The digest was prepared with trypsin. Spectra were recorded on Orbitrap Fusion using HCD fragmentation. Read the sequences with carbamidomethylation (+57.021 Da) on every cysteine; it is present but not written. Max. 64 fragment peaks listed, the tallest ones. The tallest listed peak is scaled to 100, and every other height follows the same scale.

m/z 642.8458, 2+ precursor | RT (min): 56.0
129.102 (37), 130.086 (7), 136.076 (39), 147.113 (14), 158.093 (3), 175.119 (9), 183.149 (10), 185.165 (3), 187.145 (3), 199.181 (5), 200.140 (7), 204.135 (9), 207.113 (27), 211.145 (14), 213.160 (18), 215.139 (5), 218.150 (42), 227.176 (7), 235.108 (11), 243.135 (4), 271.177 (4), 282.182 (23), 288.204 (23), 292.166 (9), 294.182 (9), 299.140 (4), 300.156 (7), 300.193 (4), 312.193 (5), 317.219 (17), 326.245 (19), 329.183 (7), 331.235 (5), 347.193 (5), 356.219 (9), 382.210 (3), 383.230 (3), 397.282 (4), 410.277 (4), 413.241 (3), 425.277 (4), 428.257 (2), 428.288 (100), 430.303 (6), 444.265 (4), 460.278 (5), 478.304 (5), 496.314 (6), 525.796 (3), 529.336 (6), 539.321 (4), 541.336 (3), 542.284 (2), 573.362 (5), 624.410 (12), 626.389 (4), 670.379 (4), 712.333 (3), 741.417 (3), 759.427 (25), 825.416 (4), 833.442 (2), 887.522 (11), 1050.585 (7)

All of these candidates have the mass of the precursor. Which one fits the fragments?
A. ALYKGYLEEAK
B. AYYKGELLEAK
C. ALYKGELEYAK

B, i.e. AYYKGELLEAK. Matches (b and y ions) = 3 for A, 13 for B and 2 for C.

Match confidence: 0.99
What each peak is: y1 (147.113), y2 (218.150), y3 (347.193), y4 (460.278), y5 (573.362), y7 (759.427), y8 (887.522), y8^2+ (444.265), y9 (1050.585), y9^2+ (525.796), b2 (235.108), b6 (712.333), b7 (825.416), y1-H2O (129.102), y1-NH3 (130.086), y2-H2O (200.140), y3-H2O (329.183), y7-H2O (741.417), a2 (207.113), internal-GEL (300.156), internal-ELL (356.219), internal-GELL (413.241), Y immonium (136.076)